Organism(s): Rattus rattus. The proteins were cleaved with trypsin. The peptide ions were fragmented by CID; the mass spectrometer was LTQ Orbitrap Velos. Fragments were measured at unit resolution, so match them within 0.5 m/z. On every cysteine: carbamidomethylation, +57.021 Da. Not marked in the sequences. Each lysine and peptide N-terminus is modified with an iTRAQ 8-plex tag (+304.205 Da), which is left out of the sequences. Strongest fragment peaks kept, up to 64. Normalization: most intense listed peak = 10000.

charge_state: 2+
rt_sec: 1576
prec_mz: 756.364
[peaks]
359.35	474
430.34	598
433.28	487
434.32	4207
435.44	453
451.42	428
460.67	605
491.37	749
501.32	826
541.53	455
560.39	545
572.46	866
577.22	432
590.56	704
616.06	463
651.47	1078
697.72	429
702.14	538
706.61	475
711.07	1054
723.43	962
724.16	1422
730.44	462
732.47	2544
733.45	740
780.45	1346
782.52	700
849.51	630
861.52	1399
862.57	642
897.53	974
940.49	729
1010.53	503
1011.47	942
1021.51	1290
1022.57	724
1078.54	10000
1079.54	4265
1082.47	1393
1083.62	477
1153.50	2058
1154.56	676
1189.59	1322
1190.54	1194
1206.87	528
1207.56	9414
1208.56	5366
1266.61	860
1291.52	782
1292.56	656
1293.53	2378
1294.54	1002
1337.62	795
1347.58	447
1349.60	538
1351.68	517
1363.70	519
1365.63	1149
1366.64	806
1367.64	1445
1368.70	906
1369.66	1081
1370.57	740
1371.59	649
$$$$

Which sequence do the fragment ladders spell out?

For the precursor at m/z 756.364 in charge state 2+, the neutral mass is 1510.713 Da.

y series from the C-terminal end, starting value H2O + H+ (19.018):
y? 359.35: +340.33 = an open gap
y? 430.34: +70.99 = A
y? 501.32: +70.98 = A
y? 572.46: +71.14 = A
y? 732.47: +160.01 = C(+57.02)
y? 861.52: +129.05 = E
y? 1021.51: +159.99 = C(+57.02)
y? 1078.54: +57.03 = G
End of the y ladder to MH+: 433.18 = E with the terminal +304.21

b-ion series, N-terminus onward, starting at 1.007 (a proton):
b1 434.32: +433.31 = E with the terminal +304.21
b2 491.37: +57.05 = G
b3 651.47: +160.10 = C(+57.02)
b4 780.45: +128.98 = E
b5 940.49: +160.04 = C(+57.02)
b6 1011.47: +70.98 = A
b7 1082.47: +71.00 = A
b8 1153.50: +71.03 = A
b9 1266.61: +113.11 = L/I
b10 1337.62: +71.01 = A
What is left from the last b ion to MH+ less water: 156.09 = R

Assigned peptide EGCECAAALAR, theoretical mass 1510.718 Da. The masses do not tell L from I, so that choice is not read from the ladders.

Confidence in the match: 99%
Fragment matches:
  359.35 y3
  430.34 y4
  434.32 b1
  435.44 b1 13C
  491.37 b2
  501.32 y5
  572.46 y6
  651.47 b3
  732.47 y7
  733.45 y7 13C
  780.45 b4
  861.52 y8
  862.57 y8 13C
  940.49 b5
  1011.47 b6
  1021.51 y9
  1022.57 y9 13C
  1078.54 y10
  1079.54 y10 13C
  1082.47 b7
  1083.62 b7 13C
  1153.50 b8
  1154.56 b8 13C
  1266.61 b9
  1337.62 b10